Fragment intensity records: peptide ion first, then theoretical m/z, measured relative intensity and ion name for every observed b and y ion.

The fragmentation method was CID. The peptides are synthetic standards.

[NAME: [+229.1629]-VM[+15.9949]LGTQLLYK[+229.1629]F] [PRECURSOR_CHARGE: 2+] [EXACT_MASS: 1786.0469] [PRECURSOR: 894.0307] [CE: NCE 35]
peak_mz,Int. [%],Ion
329.239,16,b1
476.274,10,b2
523.344,25,y2
571.345,1,y7++
589.358,6,b3
599.855,1,y8++
646.380,5,b4
656.397,1,y9++
686.407,35,y3
729.915,17,y10++
747.427,12,b5
799.492,24,y4
811.491,100,b10++
875.486,27,b6
912.576,16,y5
988.570,12,b7
1040.634,12,y6
1101.654,16,b8
1141.682,10,y7
1198.703,30,y8
1264.717,11,b9
1311.787,15,y9
1458.823,13,y10

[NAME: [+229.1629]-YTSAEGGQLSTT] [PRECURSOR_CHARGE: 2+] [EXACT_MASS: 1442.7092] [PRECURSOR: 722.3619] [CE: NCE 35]
peak_mz,Int. [%],Ion
308.145,17,y3
421.229,17,y4
652.350,33,b4
663.331,50,y7
781.393,67,b5
792.373,17,y8
863.411,33,y9
950.443,50,y10
1023.494,83,b8
1136.578,100,b9
1223.611,50,b10

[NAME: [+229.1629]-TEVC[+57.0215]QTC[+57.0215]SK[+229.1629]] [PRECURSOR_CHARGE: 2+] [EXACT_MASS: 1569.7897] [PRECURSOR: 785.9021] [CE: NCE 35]
peak_mz,Int. [%],Ion
331.218,27,b1
362.697,1,y4++
376.276,22,y1
426.726,2,y5++
460.260,100,b2
463.308,27,y2
506.741,2,y6++
556.276,2,y7++
559.329,49,b3
623.338,34,y3
719.360,48,b4
724.386,63,y4
847.418,35,b5
852.445,29,y5
948.466,20,b6
1012.475,100,y6
1108.496,19,b7
1111.544,60,y7
1195.528,28,b8
1240.586,53,y8

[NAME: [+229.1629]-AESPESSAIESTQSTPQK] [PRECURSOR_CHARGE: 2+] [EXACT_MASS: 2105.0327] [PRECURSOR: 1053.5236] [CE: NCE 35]
peak_mz,Int. [%],Ion
430.250,4,b2
473.272,4,y4
517.282,4,b3
560.304,1,y5
688.362,4,y6
743.377,4,b5
789.410,2,y7
830.409,2,b6
876.442,8,y8
917.441,4,b7
988.478,8,b8
1005.485,100,y9
1101.562,6,b9
1118.569,3,y10
1189.606,2,y11
1230.605,6,b10
1276.638,1,y12
1317.637,2,b11
1363.670,3,y13
1418.685,2,b12
1589.765,4,y15
1676.797,2,y16

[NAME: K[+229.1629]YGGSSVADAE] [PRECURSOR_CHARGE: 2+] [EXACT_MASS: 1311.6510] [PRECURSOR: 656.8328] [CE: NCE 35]
peak_mz,Int. [%],Ion
219.098,3,y2
334.124,5,y3
405.162,12,y4
454.756,5,b7++
490.274,13,b8++
504.230,5,y5
521.328,10,b2
547.788,37,b9++
578.350,6,b3
583.306,100,b10++
591.262,5,y6
635.371,15,b4
722.403,6,b5
735.316,2,y8
792.337,8,y9
809.435,6,b6
908.504,33,b7
955.400,4,y10
979.541,15,b8
1094.568,5,b9

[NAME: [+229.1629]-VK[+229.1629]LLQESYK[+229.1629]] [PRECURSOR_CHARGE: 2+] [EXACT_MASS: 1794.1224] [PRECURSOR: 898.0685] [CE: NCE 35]
peak_mz,Int. [%],Ion
329.239,10,b1
376.276,54,y1
442.240,3,y5++
456.836,4,b4++
520.865,7,b5++
539.339,30,y2
585.387,12,b6++
626.371,100,y3
628.903,12,b7++
686.497,76,b2
710.434,6,b8++
733.953,54,y8++
755.414,51,y4
799.581,60,b3
883.472,46,y5
912.665,39,b4
996.556,63,y6
1040.723,55,b5
1109.640,55,y7
1169.766,88,b6
1256.798,28,b7
1419.861,24,b8
1466.898,39,y8

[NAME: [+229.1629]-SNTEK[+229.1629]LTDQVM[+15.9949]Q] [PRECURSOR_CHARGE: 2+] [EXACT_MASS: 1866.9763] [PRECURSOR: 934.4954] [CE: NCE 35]
peak_mz,Int. [%],Ion
294.112,3,y2
521.239,2,y4
532.293,1,b3
566.342,4,b6++
616.866,4,b7++
661.335,8,b4
674.380,100,b8++
737.313,3,y6
738.409,45,b9++
787.943,56,b10++
850.398,1,y7
861.461,37,b11++
1018.593,5,b5
1131.677,7,b6
1207.655,5,y8
1232.725,4,b7
1336.698,1,y9
1347.752,22,b8
1475.811,4,b9
1574.879,6,b10

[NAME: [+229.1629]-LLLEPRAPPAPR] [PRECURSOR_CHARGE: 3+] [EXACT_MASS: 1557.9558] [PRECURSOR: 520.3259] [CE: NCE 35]
peak_mz,Int. [%],Ion
343.254,1,b1
431.256,100,y8++
456.338,2,b2
476.313,2,b6++
537.314,3,y5
569.422,3,b3
608.352,4,y6
644.403,5,b10++
698.465,33,b4

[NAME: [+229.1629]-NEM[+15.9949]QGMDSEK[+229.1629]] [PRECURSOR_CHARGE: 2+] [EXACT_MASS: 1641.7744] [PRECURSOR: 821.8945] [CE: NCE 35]
peak_mz,Int. [%],Ion
344.213,8,b1
376.276,22,y1
473.256,20,b2
505.318,4,y2
592.350,100,y3
620.291,4,b3
707.377,12,y4
748.350,9,b4
805.371,3,b5
838.418,3,y5
895.439,15,y6
936.412,4,b6
1023.498,4,y7
1051.439,45,b7
1138.471,1,b8
1170.533,7,y8
1267.513,7,b9
1299.576,2,y9